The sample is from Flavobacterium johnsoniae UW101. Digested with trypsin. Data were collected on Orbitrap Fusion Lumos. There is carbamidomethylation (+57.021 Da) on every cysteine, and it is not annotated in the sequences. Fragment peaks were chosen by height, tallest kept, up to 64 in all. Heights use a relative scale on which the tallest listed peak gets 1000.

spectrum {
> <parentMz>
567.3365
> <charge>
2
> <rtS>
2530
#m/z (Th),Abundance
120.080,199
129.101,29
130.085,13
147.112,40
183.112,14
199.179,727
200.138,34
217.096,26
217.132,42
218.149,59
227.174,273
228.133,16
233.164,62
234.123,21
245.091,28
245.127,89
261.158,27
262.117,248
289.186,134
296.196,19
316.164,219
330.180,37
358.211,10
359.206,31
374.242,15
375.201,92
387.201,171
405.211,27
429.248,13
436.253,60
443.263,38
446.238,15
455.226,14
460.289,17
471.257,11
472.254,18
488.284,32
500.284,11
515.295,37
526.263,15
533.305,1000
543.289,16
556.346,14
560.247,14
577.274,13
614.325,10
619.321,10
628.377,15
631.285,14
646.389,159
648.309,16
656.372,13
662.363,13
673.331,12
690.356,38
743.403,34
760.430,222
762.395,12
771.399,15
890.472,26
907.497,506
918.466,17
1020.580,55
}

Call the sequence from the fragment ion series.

For precursor m/z 567.3365 and charge 2+: neutral mass 1132.658 Da.

From the C-terminus, the y series, with water plus one proton (19.018) as its origin:
y1 147.112: +128.094 = K
y2 218.149: +71.037 = A
y3 289.186: +71.037 = A
y4 436.253: +147.067 = F
y5 533.305: +97.052 = P
y6 646.389: +113.084 = L/I
y7 760.430: +114.041 = N
y8 907.497: +147.067 = F
y9 1020.580: +113.083 = L/I
Delta (MH+ - last y): 113.09 = L/I

Reading the b ions from the N-terminus, with a proton (1.007) as the start:
b2 227.174: +226.167 = maybe L/I + L/I
b3 374.242: +147.068 = F
b4 488.284: +114.042 = N

Record: peptide LLFNIPFAAK, matched; mass 1132.664 Da, calculated. The steps do not tell L from I, so the letters chosen there are not shown by the ladders.

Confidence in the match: 99%
Fragment matches:
533.305 → y5
199.179 → a2
907.497 → y8
227.174 → b2
262.117 → internal FN
760.430 → y7
316.164 → internal PFA
120.080 → imm F
387.201 → internal PFAA
646.389 → y6
289.186 → y3
375.201 → internal LFN
245.127 → internal PF
233.164 → internal LF-CO
436.253 → y4
218.149 → y2
1020.580 → y9
217.132 → internal PF-CO
147.112 → y1
200.138 → y2-H2O
743.403 → y7-NH3
488.284 → b4
129.101 → y1-H2O
261.158 → internal LF
890.472 → y8-NH3
234.123 → internal FN-CO
472.254 → internal FNIP
460.289 → a4
228.133 → internal NI
374.242 → b3
130.085 → y1-NH3
429.248 → internal IPFA
471.257 → b4-NH3
358.211 → internal IPF